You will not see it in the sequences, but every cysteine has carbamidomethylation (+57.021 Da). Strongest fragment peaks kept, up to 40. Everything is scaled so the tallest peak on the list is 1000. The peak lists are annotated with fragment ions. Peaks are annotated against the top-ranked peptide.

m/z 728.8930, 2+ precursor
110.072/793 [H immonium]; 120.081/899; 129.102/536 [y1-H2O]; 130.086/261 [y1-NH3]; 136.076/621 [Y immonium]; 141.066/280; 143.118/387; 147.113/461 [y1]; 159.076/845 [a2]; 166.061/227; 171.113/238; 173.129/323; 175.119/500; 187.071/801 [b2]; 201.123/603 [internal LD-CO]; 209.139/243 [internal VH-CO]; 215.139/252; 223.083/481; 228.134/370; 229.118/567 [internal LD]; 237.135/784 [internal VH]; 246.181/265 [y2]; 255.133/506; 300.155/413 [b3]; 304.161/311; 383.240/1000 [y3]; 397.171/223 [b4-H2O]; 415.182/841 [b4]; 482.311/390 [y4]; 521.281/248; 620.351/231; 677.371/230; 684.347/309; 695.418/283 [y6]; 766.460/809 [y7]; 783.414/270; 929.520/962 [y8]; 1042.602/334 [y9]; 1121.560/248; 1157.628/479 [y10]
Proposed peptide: N[Deamidated]ALDLYANVVHVK (confidence 95%)
PTMs: deamidation on N1
Theoretical neutral mass: 1455.7722 Da
Error: -0.5 ppm
Matched intensity: 66%
Backbone bonds with an ion: 10 of 12
Order not fixed by the main ion series: N1-A2, N8-V9

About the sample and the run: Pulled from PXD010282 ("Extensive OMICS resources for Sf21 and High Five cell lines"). Organisms in this study: Spodoptera frugiperda and Trichoplusia ni. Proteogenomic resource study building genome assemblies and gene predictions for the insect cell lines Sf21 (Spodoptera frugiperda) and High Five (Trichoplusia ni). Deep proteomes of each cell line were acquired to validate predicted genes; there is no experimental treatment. Experimental condition: strain: Sf21; material: cells; extract: tryptic peptides, high pH reversed-phase prefractionated; method: MaxQuant Andromeda peak list, HCD FTMS. Proteins were subjected to digestion with trypsin. Charge deconvolution was applied to those fragments whose charge was readable.